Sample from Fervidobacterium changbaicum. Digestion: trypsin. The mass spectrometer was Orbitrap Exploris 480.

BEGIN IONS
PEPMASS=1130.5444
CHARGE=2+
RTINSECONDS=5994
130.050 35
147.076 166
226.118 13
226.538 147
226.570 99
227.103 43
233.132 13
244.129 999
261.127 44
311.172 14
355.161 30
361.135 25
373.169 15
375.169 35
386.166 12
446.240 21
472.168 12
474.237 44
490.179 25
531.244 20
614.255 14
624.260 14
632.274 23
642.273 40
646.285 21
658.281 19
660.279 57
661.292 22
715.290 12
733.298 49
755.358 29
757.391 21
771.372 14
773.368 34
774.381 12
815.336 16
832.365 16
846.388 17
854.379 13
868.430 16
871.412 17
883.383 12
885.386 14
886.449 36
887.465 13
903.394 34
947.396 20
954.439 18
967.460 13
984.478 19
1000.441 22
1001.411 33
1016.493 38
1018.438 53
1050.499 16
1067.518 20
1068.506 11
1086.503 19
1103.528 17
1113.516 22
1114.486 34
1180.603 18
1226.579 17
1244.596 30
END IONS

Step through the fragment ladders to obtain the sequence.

The precursor's neutral mass is 2259.074 Da, given m/z 1130.5444 and charge 2+.

Reading the y ions from the C-terminus, with water plus a proton (19.018) as the start:
y1 147.076: +128.058 = Q
y2 244.129: +97.053 = P
y3 373.169: +129.040 = E
y? 733.298: +360.129 = a gap (residues unknown)
y? 846.388: +113.090 = L/I
y? 903.394: +57.006 = G
y? 1016.493: +113.099 = L/I
MH+ - last y ion: 1243.59 = a gap (residues unknown)

In the b series, reading runs from the N-terminus and begins at a proton (1.007):
b2 261.127: +260.120 = a gap that could be L/I + M(+15.99), or P + Y
b3 375.169: +114.042 = N
b4 474.237: +99.068 = V
b6 646.285: +172.048 = a gap that could be D + G
b7 832.365: +186.080 = W
b8 947.396: +115.031 = D
b9 1018.438: +71.042 = A
b11 1244.596: +226.158 = maybe L/I + L/I

The steps fix <260.120>NV<172.048>WDA<226.158>LGL<360.129>EPQ, where a mass stands for residues that they leave open. L stands for leucine or isoleucine, which have the same mass.

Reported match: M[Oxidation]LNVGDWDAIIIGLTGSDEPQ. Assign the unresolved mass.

260.120 Da is M[Oxidation]L, whose residues add up to 260.119.
172.048 Da is GD, whose residues add up to 172.048.
226.158 Da is II, whose residues add up to 226.168.
360.129 Da is TGSD, whose residues add up to 360.128.
The whole peptide comes to 2259.073 Da, against 2259.074 measured.

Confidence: secure
Identified fragments: 130.05 = y1-NH3, 147.08 = y1, 226.12 = y2-H2O, 227.10 = y2-NH3, 233.13 = a2, 244.13 = y2, 261.13 = b2, 311.17 = b3-CH4SO, 355.16 = y3-H2O, 361.14 = int. TGSD, 373.17 = y3, 375.17 = b3, 386.17 = int. NVGD, 446.24 = a4, 474.24 = b4, 646.29 = b6, 715.29 = y7-H2O, 733.30 = y7, 815.34 = b7-NH3, 832.37 = b7, 846.39 = y8, 885.39 = y9-H2O, 903.39 = y9, 947.40 = b8, 1001.41 = b9-NH3, 1016.49 = y10, 1018.44 = b9, 1067.52 = b10-CH4SO, 1113.52 = b10-H2O, 1114.49 = b10-NH3, 1180.60 = b11-CH4SO, 1226.58 = b11-H2O, 1244.60 = b11